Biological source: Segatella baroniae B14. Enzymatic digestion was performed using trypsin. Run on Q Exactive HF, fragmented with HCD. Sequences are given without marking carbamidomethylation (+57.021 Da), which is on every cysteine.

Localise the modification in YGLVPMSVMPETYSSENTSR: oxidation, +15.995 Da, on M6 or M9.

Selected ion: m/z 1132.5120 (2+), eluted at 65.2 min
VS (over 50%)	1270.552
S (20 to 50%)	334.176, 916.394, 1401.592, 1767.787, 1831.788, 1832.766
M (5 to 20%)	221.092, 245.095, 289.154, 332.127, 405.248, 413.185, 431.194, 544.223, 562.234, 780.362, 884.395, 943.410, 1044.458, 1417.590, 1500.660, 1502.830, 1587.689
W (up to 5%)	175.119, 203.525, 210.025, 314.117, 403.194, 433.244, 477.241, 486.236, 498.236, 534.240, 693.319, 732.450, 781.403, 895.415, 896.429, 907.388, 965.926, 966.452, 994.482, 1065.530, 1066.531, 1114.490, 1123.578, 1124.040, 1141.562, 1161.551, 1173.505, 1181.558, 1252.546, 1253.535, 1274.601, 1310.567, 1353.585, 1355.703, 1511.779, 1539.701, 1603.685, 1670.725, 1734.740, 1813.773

On the basis of y12 at 1401.592, y13 at 1500.660 and y14 at 1587.689, the site that fits is M6, not M9. The residue carrying it is M6: YGLVPM[Oxidation]SVMPETYSSENTSR.

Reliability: 99%
Interpreted peaks:
y1: 175.119
y4: 477.241
y6: 693.319
y8: 943.410
y9: 1044.458
y10: 1173.505
y11: 1270.552
y12: 1401.592
y13: 1500.660
y14: 1587.689
y15: 1734.740
y16: 1831.788
y16^2: 916.394
y17^2: 965.926
b2: 221.092
b3: 334.176
b4: 433.244
y11-H2O: 1252.546
y11-NH3: 1253.535
y15-CH4SO: 1670.725
y16-CH4SO: 1767.787
y16-H2O: 1813.773
y16-CH4SO^2: 884.395
y16-H2O^2: 907.388
a4: 405.248
int PM[Oxidation]: 245.095
int PM[Oxidation]S-H2O: 314.117
int PM[Oxidation]S: 332.127
int VPM[Oxidation]S: 431.194
int PM[Oxidation]SVM: 562.234